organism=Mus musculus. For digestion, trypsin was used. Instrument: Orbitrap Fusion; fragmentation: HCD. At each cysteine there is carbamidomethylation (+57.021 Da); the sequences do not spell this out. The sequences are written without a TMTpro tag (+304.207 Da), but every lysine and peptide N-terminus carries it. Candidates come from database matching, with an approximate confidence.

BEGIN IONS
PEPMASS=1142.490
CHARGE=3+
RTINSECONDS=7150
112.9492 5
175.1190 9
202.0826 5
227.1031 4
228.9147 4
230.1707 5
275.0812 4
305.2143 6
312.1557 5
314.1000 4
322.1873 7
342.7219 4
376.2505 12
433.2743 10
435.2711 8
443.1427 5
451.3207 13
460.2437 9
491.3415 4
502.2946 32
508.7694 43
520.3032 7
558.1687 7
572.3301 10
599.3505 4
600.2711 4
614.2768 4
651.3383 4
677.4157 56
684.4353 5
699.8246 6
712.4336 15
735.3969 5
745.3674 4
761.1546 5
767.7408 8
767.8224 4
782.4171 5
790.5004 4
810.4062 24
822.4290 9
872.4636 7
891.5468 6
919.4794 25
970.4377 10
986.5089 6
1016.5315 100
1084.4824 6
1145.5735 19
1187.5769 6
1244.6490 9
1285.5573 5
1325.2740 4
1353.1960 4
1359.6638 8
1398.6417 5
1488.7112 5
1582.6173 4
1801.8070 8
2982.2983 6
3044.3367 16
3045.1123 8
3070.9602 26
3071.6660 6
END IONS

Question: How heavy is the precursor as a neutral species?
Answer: By the relation M = (m/z − 1.00728) × 3, M is 3424.448 Da.

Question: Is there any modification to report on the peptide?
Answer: Yes: phosphorylation on S3 and phosphorylation on S13.

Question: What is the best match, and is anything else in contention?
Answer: AGS(ph)PLCNSNLQDS(ph)EEDVEPPSYHLFR (prob. 99%)

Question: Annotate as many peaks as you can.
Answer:
m/z 1016.53: y8
m/z 508.77: y8^2
m/z 502.29: b3-98
m/z 919.48: y7
m/z 810.41: b5
m/z 1145.57: y9
m/z 712.43: b5-98
m/z 376.25: b1
m/z 970.44: b6
m/z 572.33: y4
m/z 433.27: b2
m/z 460.24: y7^2
m/z 175.12: y1
m/z 822.43: y6
m/z 1244.65: y10
m/z 435.27: y3
m/z 1359.66: y11
m/z 1801.81: y15-98
m/z 322.19: y2
m/z 872.46: b6-98
m/z 305.21: intact tag
m/z 1084.48: b7
m/z 986.51: b7-98
m/z 1187.58: b9-98
m/z 1398.64: b10
m/z 735.40: y5
m/z 1285.56: b9
m/z 202.08: internal-NS
m/z 1488.71: y12
m/z 782.42: a5
m/z 227.10: internal-EP
m/z 600.27: b3
m/z 599.35: b4-98
m/z 745.37: internal-PSYHLF
m/z 275.08: internal-CN

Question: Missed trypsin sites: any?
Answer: None present.

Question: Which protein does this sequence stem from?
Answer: Rho GTPase-activating protein 35 (Arhgap35, Q91YM2), residues 973 to 998.

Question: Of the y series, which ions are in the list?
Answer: y1, y2, y3, y4, y5, y6, y7, y8, y9, y10, y11 and y12.

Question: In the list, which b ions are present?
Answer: b1, b2, b3, b5, b6, b7, b9 and b10.